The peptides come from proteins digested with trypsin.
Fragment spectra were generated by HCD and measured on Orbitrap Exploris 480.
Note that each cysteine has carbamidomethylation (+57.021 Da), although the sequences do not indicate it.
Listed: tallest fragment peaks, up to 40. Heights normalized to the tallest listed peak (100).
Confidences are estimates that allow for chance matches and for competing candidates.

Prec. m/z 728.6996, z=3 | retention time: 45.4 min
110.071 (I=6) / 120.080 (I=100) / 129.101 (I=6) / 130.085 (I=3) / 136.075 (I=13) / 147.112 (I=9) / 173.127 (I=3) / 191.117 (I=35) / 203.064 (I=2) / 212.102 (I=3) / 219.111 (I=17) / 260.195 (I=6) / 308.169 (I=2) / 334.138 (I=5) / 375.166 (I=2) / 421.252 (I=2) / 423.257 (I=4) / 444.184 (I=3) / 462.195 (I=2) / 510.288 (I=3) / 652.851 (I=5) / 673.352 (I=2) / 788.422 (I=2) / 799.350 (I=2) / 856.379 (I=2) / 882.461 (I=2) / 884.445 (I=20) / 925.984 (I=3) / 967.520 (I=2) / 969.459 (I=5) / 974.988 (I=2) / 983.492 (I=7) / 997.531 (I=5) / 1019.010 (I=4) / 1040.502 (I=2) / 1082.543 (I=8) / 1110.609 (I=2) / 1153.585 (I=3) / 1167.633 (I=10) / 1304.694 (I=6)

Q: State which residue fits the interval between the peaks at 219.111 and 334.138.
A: The residue matching the gap of 115.027 is aspartate (D), residue mass 115.027.

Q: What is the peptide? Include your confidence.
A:
1) FADSSTTGLHGIIPNYSYLK [very strong, 99%]

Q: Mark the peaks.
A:
immonium H: 110.071
immonium F: 120.080
y1-H2O: 129.101
y1-NH3: 130.085
immonium Y: 136.075
y1: 147.112
a2: 191.117
internal DS: 203.064
internal PN: 212.102
b2: 219.111
y2: 260.195
internal GLH: 308.169
b3: 334.138
internal PNY: 375.166
internal LHGI: 421.252
y3: 423.257
internal PNYS: 462.195
y4: 510.288
y11++: 652.851
y5: 673.352
y14++: 788.422
y16++: 882.461
y7: 884.445
y17++: 925.984
y18-NH3++: 974.988
y18++: 983.492
y8: 997.531
y19++: 1019.010
y9: 1110.609
y10: 1167.633
y11: 1304.694

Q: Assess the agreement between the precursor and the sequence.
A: Compared with the calculated m/z (728.7039), the error amounts to -5.9 ppm.

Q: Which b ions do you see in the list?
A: b2 and b3.

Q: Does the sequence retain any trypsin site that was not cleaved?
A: No site was missed.